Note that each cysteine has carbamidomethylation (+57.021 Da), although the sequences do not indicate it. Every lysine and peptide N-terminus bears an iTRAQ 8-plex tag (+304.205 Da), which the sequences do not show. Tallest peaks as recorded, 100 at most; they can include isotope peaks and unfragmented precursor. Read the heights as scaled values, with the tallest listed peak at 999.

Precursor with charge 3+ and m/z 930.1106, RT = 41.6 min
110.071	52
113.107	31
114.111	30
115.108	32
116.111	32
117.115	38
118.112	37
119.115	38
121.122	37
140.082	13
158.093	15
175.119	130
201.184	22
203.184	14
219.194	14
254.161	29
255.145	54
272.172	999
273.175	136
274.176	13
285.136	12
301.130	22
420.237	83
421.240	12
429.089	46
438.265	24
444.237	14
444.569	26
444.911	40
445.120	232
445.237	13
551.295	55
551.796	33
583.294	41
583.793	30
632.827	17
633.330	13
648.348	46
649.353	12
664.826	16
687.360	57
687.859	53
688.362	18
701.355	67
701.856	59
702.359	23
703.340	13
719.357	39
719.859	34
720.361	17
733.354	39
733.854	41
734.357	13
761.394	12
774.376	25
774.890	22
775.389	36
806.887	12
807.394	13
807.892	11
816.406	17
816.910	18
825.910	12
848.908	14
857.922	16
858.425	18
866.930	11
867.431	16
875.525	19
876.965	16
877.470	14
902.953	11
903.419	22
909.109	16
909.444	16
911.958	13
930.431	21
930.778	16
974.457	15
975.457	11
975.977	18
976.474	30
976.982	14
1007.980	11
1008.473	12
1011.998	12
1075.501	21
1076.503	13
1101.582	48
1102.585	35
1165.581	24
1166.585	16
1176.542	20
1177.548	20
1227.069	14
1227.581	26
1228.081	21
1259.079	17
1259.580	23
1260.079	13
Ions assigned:
175.119: y1 +R
272.172: y2 +P
703.340: y6
774.376: y7 +A
903.419: y8 +E
974.457: y9 +A
1075.501: y10 +T
1176.542: y11 +T
420.237: b1 +D
648.348: b3 +LD
1165.581: b7
583.294: b7(2+)
664.826: b8(2+) +Y
733.354: b9(2+) +H
806.887: b10(2+) +F
1007.980: b14(2+)
1259.079: b19(2+)
158.093: y1-17
254.161: y2-18
255.145: y2-17
1101.582: b7-64
848.908: b11-17(2+)
285.136: int HF
301.130: int YH
110.071: imm H
113.107: tag reporter
114.111: tag reporter
115.108: tag reporter
116.111: tag reporter
117.115: tag reporter
118.112: tag reporter
119.115: tag reporter
121.122: tag reporter
273.175: y2 iso1
274.176: y2 iso2
421.240: b1 iso1
583.793: b7(2+) iso1
649.353: b3 iso1
733.854: b9(2+) iso1
734.357: b9(2+) iso2
807.394: b10(2+) iso1
807.892: b10(2+) iso2
975.457: y9 iso1
1008.473: b14(2+) iso1
1076.503: y10 iso1
1102.585: b7-64 iso1
1166.585: b7 iso1
1177.548: y11 iso1
1259.580: b19(2+) iso1
1260.079: b19(2+) iso2
Peptide: DLDRVM[Oxidation]DYHFTTAEASTQDPR
Est. probability: 99%
PTMs: oxidation on M6; Molecular formula: C111[13C]7H182N33[15N]O42S; Precursor mass error: +0.8 ppm; Share of listed intensity explained: 64%; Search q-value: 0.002

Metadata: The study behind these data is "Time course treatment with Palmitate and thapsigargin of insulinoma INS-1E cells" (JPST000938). Sample from Rattus rattus. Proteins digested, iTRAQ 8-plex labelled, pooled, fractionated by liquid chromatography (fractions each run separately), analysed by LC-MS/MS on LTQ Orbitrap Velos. Sample conditions: material: INS-1E insulinoma cells; strain: INS-1E. The protease here was trypsin. The instrument was LTQ Orbitrap Velos, and the fragmentation method was HCD.